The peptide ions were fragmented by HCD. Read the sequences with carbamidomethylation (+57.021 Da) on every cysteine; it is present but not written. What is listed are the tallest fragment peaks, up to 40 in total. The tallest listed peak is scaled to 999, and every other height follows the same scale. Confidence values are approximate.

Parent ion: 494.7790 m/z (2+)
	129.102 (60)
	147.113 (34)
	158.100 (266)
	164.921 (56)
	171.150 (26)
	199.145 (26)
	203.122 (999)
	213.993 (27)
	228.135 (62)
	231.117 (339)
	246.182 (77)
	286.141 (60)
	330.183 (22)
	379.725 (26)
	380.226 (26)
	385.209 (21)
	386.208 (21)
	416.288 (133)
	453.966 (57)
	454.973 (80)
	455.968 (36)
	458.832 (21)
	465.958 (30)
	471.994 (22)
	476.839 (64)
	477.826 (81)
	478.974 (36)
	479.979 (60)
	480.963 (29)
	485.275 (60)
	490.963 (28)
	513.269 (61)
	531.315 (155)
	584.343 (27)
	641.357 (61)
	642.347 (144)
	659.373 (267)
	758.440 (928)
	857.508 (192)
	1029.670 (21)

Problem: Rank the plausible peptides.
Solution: MVVQDGIVK - 0.99

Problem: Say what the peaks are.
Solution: 129.102 = y1-H2O, 147.113 = y1, 171.150 = int(VV-CO), 199.145 = int(VV), 203.122 = a2, 228.135 = int(VQ), 231.117 = b2, 246.182 = y2, 286.141 = int(DGI), 330.183 = b3, 379.725 = y7++, 385.209 = int(DGIV), 416.288 = y4, 531.315 = y5, 641.357 = y6-H2O, 642.347 = y6-NH3, 659.373 = y6, 758.440 = y7, 857.508 = y8

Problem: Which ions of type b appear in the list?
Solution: b2 and b3.

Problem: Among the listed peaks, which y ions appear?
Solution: y1, y2, y4, y5, y6, y7 and y8.